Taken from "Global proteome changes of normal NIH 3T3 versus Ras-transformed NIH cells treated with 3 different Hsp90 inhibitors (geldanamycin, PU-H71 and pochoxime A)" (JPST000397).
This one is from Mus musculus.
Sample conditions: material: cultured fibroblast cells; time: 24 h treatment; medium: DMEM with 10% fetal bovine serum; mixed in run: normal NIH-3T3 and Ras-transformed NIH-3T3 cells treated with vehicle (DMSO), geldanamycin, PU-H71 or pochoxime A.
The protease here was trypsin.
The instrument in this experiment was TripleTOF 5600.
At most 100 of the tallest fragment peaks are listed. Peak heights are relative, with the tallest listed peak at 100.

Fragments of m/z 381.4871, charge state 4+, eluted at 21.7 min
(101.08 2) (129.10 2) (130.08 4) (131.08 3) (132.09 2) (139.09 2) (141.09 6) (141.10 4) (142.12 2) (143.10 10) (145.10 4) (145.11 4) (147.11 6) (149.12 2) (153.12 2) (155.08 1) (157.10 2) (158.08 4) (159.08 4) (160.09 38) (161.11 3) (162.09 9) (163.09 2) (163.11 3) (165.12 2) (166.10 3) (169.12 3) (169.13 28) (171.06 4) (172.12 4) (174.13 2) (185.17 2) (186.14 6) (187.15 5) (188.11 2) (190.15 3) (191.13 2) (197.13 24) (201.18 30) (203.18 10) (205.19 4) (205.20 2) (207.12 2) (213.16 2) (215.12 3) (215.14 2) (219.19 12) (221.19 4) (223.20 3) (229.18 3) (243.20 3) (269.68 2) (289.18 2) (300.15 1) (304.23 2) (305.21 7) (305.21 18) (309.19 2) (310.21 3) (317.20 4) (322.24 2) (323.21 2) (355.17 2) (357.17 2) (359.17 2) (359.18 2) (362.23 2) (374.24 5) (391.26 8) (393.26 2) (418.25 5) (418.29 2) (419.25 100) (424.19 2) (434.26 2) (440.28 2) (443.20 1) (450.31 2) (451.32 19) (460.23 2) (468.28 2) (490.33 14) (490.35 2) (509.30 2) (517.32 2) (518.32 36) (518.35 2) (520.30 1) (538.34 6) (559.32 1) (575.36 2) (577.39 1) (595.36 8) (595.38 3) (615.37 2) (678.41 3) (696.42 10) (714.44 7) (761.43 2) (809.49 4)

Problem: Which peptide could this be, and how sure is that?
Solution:
1. [iTRAQ8plex]-NVPVITGSK[iTRAQ8plex] [99%]

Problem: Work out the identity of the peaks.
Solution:
- 419.25: b1
- 518.32: b2
- 451.32: y1
- 305.21: tag ion
- 490.33: a2
- 696.42: y4
- 391.26: a1
- 714.44: b4
- 538.34: y2
- 809.49: y5
- 310.21: internal PVI
- 678.41: y4-H2O
- 289.18: y3-H2O^2+
- 615.37: b3
- 269.68: y2^2+
- 468.28: internal PVITG

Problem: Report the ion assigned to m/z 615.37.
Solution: mz=615.37; ion=b3; description=the first 3 residues (NVP), charge 1+

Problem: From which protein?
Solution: Prohibitin 1 (Phb1, P67778), residues 75 to 83.

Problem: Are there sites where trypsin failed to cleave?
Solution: There are none.